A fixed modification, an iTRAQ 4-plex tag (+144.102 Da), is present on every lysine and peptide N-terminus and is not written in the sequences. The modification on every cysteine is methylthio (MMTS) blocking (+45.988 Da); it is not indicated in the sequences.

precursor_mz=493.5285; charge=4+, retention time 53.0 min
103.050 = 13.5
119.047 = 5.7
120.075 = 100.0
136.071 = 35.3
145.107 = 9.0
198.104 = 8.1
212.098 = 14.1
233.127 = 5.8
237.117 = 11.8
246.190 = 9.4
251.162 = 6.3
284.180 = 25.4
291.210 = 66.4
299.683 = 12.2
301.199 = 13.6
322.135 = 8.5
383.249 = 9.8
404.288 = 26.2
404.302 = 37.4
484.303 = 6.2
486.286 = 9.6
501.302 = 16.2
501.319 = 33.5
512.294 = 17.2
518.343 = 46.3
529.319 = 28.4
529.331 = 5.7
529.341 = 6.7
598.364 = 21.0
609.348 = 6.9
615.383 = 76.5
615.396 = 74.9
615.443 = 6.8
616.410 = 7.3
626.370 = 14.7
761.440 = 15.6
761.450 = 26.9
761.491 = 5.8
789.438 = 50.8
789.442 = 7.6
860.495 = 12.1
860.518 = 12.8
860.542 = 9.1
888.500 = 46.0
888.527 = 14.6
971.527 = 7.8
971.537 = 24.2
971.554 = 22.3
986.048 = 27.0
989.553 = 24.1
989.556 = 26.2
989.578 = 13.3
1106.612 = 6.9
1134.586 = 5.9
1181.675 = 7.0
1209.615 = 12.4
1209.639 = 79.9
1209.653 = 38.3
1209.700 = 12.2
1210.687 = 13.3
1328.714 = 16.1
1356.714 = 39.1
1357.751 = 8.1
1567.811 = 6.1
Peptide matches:
1. RVEPYVTYGFPNLK - very strong
Modifications: only the fixed ones | Chemical formula: C88[13C]6H143N21[15N]2O23 | Bonds covered: 10 of 13 | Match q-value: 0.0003 | Protein: Large ribosomal subunit protein uL30y (RPL7B, P60040) | Position in protein: 129-142 | Taxon: Arabidopsis thaliana
Assignments: 1209.639 is b(9), 615.396 is y(4), 291.210 is y(1), 789.438 is b(5), 518.343 is y(3), 888.500 is b(6), 1356.714 is b(10), 404.302 is y(2), 501.319 is a(3), 529.319 is b(3), 986.048 is p^2, 971.537 is b(7)-H2O, 989.553 is b(7), 598.364 is y(4)-NH3, 512.294 is b(3)-NH3, 1328.714 is y(10)-NH3, 761.440 is a(5), 626.370 is b(4), 860.518 is a(6), 299.683 is y(4)-NH3^2, 383.249 is b(2)-NH3, 609.348 is b(4)-NH3, 251.162 is y(3)-NH3^2, 1567.811 is b(12), 1134.586 is b(8)-H2O

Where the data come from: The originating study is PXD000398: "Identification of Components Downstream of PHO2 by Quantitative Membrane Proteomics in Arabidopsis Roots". Origin (species): Arabidopsis thaliana. Recorded for this sample: material: root; fraction: SCX fraction 48. Proteolysis was carried out with trypsin. The mass spectrometer used for acquisition was TripleTOF 5600.